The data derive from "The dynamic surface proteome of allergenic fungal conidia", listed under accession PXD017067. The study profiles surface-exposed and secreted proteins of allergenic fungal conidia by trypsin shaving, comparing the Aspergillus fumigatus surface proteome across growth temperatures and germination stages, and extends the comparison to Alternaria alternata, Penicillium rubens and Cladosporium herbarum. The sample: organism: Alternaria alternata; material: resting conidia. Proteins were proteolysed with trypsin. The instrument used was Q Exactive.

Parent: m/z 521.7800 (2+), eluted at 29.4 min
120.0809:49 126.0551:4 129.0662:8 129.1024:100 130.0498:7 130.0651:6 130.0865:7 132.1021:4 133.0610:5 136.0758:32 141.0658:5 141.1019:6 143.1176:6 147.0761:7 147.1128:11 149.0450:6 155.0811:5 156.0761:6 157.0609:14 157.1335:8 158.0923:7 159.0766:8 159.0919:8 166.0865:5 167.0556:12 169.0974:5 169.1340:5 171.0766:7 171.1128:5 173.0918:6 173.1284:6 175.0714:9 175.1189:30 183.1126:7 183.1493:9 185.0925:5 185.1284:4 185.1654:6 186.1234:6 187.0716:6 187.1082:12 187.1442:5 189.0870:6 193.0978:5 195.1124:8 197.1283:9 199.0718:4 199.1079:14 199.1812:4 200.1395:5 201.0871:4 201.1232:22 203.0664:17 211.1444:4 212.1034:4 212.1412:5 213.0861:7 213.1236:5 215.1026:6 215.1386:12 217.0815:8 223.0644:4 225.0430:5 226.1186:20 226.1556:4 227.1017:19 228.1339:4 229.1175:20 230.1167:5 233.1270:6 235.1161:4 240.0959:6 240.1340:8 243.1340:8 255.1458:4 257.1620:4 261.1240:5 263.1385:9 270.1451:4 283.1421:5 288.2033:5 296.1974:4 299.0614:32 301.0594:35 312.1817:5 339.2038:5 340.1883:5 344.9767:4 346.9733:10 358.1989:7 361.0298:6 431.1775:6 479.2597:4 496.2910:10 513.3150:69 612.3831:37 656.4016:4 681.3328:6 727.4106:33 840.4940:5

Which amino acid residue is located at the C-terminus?
Arginine, i.e. R.

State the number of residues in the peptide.
9 residues long.

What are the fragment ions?
m/z 175.1189: y1+
m/z 288.2033: y2+
m/z 513.3150: y4+
m/z 257.1620: y4++
m/z 612.3831: y5+
m/z 727.4106: y6+
m/z 840.4940: y7+
m/z 203.0664: b2+
m/z 431.1775: b4+
m/z 158.0923: y1-NH3+
m/z 496.2910: y4-NH3+
m/z 175.0714: a2+
m/z 339.2038: PQI internal

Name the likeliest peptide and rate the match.
1. SDIDVPQIR	high

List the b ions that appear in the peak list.
b2 and b4.

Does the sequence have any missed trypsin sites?
None.